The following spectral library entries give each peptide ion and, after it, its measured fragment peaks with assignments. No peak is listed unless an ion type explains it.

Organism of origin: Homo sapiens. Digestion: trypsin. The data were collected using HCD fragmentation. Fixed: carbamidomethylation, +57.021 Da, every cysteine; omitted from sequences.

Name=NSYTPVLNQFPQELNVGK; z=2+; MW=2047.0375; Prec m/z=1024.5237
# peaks
m/z 884.486 rel_int 100 label y8; m/z 136.076 rel_int 46 label Imm-Y; m/z 466.194 rel_int 43 label b4; m/z 791.940 rel_int 42 label y14(2+); m/z 1582.832 rel_int 42 label y14; m/z 1031.542 rel_int 31 label y9;
m/z 365.149 rel_int 25 label b3; m/z 204.135 rel_int 17 label y2; m/z 1386.728 rel_int 17 label y12; m/z 120.081 rel_int 12 label Imm-F; m/z 1273.651 rel_int 12 label y11; m/z 147.113 rel_int 11 label y1;
m/z 202.082 rel_int 11 label b2; m/z 129.103 rel_int 10 label y1-18; m/z 530.332 rel_int 8 label y5; m/z 355.163 rel_int 8 label internal-PQE
END
Posterior probability: 0.99

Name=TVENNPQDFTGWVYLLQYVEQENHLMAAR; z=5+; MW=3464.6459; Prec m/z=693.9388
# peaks
m/z 730.855 rel_int 100 label y12(2+); m/z 794.884 rel_int 76 label y13(2+); m/z 851.427 rel_int 70 label y14(2+); m/z 649.322 rel_int 58 label y11(2+); m/z 136.076 rel_int 56 label Imm-Y; m/z 989.503 rel_int 53 label y16(2+);
m/z 558.254 rel_int 49 label b5; m/z 786.373 rel_int 46 label y13-17(2+); m/z 173.129 rel_int 45 label a2; m/z 599.788 rel_int 36 label y10(2+); m/z 159.092 rel_int 35 label Imm-W; m/z 201.124 rel_int 28 label b2;
m/z 907.969 rel_int 28 label y15(2+); m/z 1039.537 rel_int 28 label y17(2+) M+1; m/z 120.082 rel_int 26 label Imm-F; m/z 1039.038 rel_int 20 label y17(2+); m/z 341.147 rel_int 19 label internal-PQD; m/z 226.119 rel_int 18 label internal-PQ;
m/z 898.396 rel_int 18 label b8; m/z 244.112 rel_int 17 label internal-GW; m/z 541.229 rel_int 14 label b5-17; m/z 590.783 rel_int 13 label y10-18(2+); m/z 785.880 rel_int 13 label y13-18(2+); m/z 242.151 rel_int 13 label internal-LQ;
m/z 345.157 rel_int 11 label internal-TGW; m/z 448.237 rel_int 11 label y4; m/z 235.145 rel_int 10 label internal-VY-28; m/z 277.156 rel_int 10 label internal-YL; m/z 317.195 rel_int 9 label y3; m/z 263.140 rel_int 9 label internal-VY;
m/z 358.137 rel_int 9 label internal-ENN
END
Posterior probability: 0.99

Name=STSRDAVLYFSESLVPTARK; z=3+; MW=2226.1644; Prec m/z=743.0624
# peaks
m/z 572.352 rel_int 100 label y5; m/z 120.081 rel_int 58 label Imm-F; m/z 136.076 rel_int 49 label Imm-Y; m/z 993.500 rel_int 44 label b9; m/z 830.438 rel_int 40 label b8; m/z 671.421 rel_int 30 label y6;
m/z 147.113 rel_int 27 label y1; m/z 129.103 rel_int 21 label y1-18; m/z 871.535 rel_int 21 label y8; m/z 784.506 rel_int 16 label y7; m/z 717.355 rel_int 16 label b7; m/z 1087.620 rel_int 15 label y10;
m/z 1140.568 rel_int 14 label b10; m/z 173.128 rel_int 13 label internal-SL-28; m/z 201.125 rel_int 12 label internal-SL; m/z 130.086 rel_int 12 label y1-17; m/z 286.680 rel_int 11 label y5(2+); m/z 102.055 rel_int 11 label Imm-E;
m/z 497.254 rel_int 10 label b9(2+)
END
Posterior probability: 0.99